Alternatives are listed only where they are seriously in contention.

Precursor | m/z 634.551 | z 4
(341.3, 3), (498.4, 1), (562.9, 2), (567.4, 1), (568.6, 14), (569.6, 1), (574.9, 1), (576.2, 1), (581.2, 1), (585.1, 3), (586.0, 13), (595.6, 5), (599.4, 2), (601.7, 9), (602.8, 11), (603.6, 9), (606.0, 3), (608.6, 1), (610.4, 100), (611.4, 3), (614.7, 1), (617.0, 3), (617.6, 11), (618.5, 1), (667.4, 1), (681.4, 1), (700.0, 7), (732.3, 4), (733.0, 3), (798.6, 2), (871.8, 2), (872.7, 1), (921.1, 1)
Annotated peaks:
y3	341.3
y11++	602.8
prec-H3PO4++++	610.4
b11-H3PO4++	617.6
b19-H3PO4+++	700.0
Putative IDs:
#1 AAS[Phospho]RDQLRDAS[Phospho]PPPAFKPEPPK, 90%
Formula: C105H169N31O38P2 | Protein match: Tight junction protein 2 (Tjp2, Q9Z0U1) | Location: 958-979 | Neutral mass: 2534.175 Da | Stretches of unproven order: A1-S11, P12-E19, P20-K22

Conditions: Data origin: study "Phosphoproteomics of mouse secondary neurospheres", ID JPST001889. The sample under study is from Mus musculus. The sample: material: secondary neurospheres (neural stem cells). Proteolytic enzyme: trypsin. The mass spectrometer used for acquisition was LTQ Orbitrap. Fragment masses are of low resolution, good to about 0.5 m/z.